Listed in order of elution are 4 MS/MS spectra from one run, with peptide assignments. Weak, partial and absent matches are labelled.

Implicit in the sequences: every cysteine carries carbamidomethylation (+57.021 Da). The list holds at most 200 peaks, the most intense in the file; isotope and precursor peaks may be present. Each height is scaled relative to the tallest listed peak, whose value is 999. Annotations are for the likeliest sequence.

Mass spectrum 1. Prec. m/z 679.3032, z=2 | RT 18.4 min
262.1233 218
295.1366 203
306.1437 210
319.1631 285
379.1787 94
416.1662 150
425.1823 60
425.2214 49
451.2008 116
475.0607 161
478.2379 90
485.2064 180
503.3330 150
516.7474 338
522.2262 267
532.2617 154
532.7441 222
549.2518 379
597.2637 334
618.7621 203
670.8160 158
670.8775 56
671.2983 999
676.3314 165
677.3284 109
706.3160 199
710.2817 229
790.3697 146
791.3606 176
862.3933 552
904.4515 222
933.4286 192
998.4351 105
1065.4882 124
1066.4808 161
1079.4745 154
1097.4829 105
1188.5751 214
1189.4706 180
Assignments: no assignments
Proposed sequence: no confident match

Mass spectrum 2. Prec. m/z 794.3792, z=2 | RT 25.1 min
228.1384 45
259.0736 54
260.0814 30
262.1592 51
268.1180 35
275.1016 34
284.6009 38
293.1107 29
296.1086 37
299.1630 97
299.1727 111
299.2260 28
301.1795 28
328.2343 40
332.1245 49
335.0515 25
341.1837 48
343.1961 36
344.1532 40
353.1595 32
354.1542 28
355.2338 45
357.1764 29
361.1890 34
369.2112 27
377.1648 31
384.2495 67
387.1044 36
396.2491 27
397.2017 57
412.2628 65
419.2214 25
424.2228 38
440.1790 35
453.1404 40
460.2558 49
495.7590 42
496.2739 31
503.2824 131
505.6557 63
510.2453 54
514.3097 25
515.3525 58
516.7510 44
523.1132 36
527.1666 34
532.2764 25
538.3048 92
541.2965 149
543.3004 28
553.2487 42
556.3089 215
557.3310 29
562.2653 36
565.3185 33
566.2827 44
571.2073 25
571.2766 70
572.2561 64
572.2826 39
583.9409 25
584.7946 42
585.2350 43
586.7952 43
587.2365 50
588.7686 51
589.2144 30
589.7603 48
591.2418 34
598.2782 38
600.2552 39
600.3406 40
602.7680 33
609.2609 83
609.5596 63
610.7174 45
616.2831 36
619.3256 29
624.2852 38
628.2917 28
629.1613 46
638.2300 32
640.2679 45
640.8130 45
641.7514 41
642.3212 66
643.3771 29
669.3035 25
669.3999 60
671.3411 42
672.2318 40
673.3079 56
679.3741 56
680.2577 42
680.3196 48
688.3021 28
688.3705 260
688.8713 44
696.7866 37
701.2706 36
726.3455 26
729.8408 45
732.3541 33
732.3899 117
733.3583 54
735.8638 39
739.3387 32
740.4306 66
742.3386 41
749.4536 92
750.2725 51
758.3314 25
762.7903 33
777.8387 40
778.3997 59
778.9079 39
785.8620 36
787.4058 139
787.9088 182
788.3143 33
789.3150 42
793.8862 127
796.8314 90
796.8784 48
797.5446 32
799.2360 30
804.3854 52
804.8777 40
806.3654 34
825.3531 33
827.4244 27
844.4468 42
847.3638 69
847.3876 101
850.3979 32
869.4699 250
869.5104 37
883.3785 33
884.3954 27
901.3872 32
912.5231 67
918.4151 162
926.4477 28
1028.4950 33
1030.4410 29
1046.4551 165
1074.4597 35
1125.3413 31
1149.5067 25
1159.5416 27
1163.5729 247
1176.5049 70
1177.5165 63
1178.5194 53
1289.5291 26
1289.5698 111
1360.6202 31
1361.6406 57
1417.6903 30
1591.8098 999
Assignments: no assignments
Proposed sequence: unknown

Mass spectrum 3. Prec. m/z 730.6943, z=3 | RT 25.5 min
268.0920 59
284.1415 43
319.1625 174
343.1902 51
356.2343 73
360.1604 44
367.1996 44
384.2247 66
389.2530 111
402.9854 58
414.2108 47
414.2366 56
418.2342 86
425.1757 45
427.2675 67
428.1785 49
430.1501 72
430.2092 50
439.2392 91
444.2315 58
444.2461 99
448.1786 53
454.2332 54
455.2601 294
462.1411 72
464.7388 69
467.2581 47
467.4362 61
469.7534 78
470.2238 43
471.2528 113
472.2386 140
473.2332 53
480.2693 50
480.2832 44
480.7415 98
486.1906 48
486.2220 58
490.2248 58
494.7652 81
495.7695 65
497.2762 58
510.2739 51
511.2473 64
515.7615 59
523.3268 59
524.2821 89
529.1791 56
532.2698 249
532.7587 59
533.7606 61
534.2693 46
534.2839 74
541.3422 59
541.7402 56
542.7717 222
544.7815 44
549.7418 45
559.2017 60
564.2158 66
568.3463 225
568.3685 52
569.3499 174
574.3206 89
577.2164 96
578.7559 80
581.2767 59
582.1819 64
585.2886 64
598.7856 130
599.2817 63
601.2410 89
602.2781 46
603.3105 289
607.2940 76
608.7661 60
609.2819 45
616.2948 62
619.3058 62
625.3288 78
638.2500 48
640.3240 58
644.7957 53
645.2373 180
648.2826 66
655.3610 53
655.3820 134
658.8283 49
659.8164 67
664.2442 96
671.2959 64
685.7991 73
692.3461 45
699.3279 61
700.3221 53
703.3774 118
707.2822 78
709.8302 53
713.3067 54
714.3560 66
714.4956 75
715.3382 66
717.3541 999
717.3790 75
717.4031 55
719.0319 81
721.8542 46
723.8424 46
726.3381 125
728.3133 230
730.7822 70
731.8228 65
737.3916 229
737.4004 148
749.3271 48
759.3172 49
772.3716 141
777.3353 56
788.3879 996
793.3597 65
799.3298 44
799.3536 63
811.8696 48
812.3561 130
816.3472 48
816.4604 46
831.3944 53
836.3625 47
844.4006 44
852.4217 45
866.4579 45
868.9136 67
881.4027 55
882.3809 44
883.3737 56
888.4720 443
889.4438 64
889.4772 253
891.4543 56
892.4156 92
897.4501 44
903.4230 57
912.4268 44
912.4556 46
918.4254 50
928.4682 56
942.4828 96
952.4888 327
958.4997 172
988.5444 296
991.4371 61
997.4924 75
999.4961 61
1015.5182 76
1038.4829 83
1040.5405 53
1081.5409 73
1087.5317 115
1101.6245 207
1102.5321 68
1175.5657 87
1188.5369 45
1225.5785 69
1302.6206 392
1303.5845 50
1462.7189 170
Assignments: no assignments
Proposed sequence: unidentified
A peptide near this m/z would explain some peaks: IAQAALSTDGSSEAVANANVDGK/3 at m/z 730.36, with y3 319.1625, b4 384.2247, b5 455.2601, y5 532.2698, b6 568.3463, y6 603.3105, b7 655.3820, y7 717.3541, y8 788.3879, b10 928.4682, y10 958.4997, y11 1087.5317, b12 1102.5321, b14 1302.6206

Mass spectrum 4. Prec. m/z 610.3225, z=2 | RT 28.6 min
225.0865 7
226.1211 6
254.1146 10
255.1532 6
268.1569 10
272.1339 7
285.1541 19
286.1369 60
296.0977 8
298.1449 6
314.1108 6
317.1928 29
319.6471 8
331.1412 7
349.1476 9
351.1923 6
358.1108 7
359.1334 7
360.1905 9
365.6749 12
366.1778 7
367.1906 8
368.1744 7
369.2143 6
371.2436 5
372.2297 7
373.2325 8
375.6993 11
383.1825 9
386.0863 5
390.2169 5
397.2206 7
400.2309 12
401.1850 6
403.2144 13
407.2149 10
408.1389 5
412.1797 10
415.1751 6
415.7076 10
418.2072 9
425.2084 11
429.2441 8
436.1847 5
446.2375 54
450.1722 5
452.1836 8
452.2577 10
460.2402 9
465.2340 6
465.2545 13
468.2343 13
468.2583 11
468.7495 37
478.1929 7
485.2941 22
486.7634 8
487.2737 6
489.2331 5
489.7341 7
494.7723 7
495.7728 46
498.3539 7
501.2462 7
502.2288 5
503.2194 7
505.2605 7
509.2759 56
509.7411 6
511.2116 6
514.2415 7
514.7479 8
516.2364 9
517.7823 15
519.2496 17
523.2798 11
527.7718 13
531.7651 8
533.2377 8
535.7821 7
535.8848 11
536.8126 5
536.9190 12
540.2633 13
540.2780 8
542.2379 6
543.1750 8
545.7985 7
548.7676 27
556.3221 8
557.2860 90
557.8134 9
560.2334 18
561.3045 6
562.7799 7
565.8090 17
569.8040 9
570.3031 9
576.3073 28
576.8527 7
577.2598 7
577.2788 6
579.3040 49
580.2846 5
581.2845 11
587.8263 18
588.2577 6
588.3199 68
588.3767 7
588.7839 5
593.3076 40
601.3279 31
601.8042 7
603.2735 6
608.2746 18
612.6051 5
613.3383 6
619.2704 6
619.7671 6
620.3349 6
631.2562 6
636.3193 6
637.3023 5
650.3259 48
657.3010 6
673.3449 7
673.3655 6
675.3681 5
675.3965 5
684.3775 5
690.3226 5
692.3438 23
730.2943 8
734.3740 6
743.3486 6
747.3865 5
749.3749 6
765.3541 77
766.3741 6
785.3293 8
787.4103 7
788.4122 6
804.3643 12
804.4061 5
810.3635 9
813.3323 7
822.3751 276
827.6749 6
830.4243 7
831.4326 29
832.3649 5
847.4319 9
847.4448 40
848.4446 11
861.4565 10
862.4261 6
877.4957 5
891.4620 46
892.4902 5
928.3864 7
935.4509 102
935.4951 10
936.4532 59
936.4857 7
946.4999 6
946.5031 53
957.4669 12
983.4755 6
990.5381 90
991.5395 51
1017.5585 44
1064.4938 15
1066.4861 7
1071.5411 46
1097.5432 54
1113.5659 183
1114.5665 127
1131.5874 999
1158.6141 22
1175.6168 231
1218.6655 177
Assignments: no assignments
Proposed sequence: unidentified

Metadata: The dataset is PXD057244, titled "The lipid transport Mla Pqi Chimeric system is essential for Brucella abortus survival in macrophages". The sample was prepared from Brucella abortus. Sample conditions: material: cell lysate; extract: Strep-tag affinity pull-down of MpcA (MagStrep XT beads). The proteins had been digested by trypsin. The measurements were made on timsTOF Pro.